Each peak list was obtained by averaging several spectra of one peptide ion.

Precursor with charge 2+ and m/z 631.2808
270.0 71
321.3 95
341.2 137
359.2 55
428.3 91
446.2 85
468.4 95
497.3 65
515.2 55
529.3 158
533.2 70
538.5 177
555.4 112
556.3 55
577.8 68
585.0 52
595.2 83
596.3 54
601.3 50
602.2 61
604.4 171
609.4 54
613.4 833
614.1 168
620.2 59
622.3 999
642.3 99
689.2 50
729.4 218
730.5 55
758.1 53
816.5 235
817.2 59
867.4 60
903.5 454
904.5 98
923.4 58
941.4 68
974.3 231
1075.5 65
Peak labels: b3-H2O (270.0), y3 (321.3), b4-H2O (341.2), b4 (359.2), b5-H2O (428.3), b5 (446.2), y4 (468.4), b6-H2O (515.2), y11-H2O 2+ (529.3), b6 (533.2), y11 2+ (538.5), y5 (555.4), y5 M+1 (556.3), b7-H2O (602.2), b7 (620.2), prec-H2O 2+ (622.3), y6 (642.3), b8-H2O (689.2), y7 (729.4), y7 M+1 (730.5), y8 (816.5), y9 (903.5), y9 M+1 (904.5), b10-H2O (923.4), b10 (941.4), y10 (974.3), y11 (1075.5)
Putative peptide: DATASSSSSFSSK, 99%
Modifications: none | Chemical formula: C50H80N14O24 | Explained intensity: 69% | Bond coverage: 9 of 12 | Protein match: Protein hob1 (hob1, O74352)

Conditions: Source species: Schizosaccharomyces pombe. Fragmentation type: CID. MS2 resolution: low (0.5 m/z tolerance).